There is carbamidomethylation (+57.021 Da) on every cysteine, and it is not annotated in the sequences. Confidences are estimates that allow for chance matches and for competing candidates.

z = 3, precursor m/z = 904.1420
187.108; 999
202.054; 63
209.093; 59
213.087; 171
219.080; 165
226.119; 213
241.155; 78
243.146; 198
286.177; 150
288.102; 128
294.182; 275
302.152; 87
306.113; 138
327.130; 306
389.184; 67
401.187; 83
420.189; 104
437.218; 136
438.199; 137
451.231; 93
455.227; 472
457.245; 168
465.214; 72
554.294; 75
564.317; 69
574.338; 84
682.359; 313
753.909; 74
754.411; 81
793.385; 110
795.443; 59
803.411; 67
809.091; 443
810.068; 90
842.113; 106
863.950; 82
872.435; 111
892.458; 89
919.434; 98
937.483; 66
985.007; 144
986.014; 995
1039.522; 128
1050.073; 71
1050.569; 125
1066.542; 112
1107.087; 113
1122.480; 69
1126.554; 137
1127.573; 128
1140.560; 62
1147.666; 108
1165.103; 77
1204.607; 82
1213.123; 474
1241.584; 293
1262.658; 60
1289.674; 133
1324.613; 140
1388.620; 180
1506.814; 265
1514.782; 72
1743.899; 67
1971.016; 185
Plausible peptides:
1. SVVPDNKPFGYPFDRPVLPQYFK [99%]
Mods: none; Formula: C131H188N30O33; Calculated mass: 2709.3955 Da; Mass error: +3.2 ppm; Bond coverage: 13 of 22; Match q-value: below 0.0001; Organism: Bombyx mori; Observed mass: 2709.404 Da
Fragment ions: 294.182 [y2]; 457.245 [y3]; 682.359 [y5]; 795.443 [y6]; 1147.666 [y9]; 574.338 [y9^2]; 1506.814 [y12]; 753.909 [y12^2]; 863.950 [y14^2]; 937.483 [y15^2]; 1971.016 [y16]; 986.014 [y16^2]; 1050.073 [y17^2]; 1107.087 [y18^2]; 1213.123 [y20^2]; 1262.658 [y21^2]; 842.113 [y21^3]; 187.108 [b2]; 286.177 [b3]; 1204.607 [b11]; 213.087 [int PD]; 226.119 [int PQ]; 243.146 [int NK]; 302.152 [int PFG]; 327.130 [int PDN]; 389.184 [int PQY]; 455.227 [int PDNK]; 465.214 [int PFGY]; 754.411 [y12^2 iso1]; 1050.569 [y17^2 iso1]
Probably mixed in: AM(ox)SIM(ox)NSFVNDIFER, charge 2, m/z 903.41; its peaks: 219.080 [b2]; 306.113 [b3]; 451.231 [y3]; 564.317 [y4]; 793.385 [y6]; 892.458 [y7]; 1039.522 [y8]; 1126.554 [y9]

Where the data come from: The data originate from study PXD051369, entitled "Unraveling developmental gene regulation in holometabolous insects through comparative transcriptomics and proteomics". The sample was sourced from Bombyx mori. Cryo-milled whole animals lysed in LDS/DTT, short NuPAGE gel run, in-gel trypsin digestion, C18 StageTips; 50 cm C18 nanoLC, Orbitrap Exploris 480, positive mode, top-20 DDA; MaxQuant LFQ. Digestion: trypsin. Fragmentation was carried out by HCD, with Orbitrap Exploris 480 as the instrument.